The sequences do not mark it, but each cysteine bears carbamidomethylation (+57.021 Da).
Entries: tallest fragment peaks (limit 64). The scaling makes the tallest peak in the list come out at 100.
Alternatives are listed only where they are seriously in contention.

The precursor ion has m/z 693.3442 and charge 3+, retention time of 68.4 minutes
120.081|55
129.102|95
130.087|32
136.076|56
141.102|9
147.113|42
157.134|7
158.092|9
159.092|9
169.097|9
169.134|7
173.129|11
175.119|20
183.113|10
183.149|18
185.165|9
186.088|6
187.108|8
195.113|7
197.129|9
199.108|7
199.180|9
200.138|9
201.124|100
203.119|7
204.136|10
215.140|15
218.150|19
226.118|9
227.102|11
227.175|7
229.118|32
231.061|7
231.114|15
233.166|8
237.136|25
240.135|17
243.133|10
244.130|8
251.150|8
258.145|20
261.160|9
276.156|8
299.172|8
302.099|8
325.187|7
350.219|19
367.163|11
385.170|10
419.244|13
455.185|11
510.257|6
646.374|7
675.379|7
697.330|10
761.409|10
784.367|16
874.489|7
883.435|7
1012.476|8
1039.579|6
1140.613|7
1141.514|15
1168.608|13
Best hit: TSHEIQKIEEVSYDIMR
Assignment confidence: almost certain, 98%
Modified residues: none
Elemental formula: C89H144N24O31S
Intensity explained: 16%
Protein match: Pyruvate ferredoxin/flavodoxin oxidoreductase family protein (TDE_0665, Q73PY0)
Location: 178-194
Peak annotations: 136.076 = Y immonium, 158.092 = y1-NH3+, 175.119 = y1+, 419.244 = y3+, 455.185 = b4+, 697.330 = y5+, 784.367 = y6+, 883.435 = y7+, 1012.476 = y8+, 1141.514 = y9+

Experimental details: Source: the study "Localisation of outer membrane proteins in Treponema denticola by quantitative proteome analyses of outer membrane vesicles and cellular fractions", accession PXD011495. The sample was prepared from Treponema denticola ATCC 35405. The sample: strain: ATCC 35405. Digestion enzyme: trypsin. Measured on Q Exactive (HCD).